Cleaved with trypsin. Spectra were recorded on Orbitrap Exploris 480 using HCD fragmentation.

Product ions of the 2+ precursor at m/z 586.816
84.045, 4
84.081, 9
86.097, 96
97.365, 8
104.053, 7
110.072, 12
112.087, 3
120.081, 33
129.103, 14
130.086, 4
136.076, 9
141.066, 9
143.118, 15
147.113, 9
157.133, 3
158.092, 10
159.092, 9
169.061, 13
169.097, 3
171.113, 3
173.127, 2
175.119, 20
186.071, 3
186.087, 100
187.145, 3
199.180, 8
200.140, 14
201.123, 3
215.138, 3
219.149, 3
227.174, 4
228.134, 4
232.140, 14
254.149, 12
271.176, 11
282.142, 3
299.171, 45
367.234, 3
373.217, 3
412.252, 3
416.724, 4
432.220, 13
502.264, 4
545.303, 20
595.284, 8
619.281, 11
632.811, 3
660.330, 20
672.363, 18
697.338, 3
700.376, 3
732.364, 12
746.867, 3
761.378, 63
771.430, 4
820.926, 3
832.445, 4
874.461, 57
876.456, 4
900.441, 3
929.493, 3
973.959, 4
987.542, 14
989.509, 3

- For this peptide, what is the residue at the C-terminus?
  R, that is, arginine.

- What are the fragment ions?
  y1: 175.119
y2: 232.140
y4: 432.220
y5: 545.303
y6: 660.330
y7: 761.378
y8: 874.461
y9: 987.542
b2: 186.087
b3: 299.171
b4: 412.252
b2-17: 169.061
b3-17: 282.142
a2: 158.092
a3: 271.176
int(LT-28): 187.145
int(IL-28): 199.180
int(NI-28): 200.140
int(LT): 215.138
int(IL): 227.174
int(NI): 228.134
imm(E-18): 84.045
imm(L/I): 86.097
imm(R-17): 112.087

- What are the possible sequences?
  ANILTDLAEGR
Chance of being right: 99%
Could also be: n/a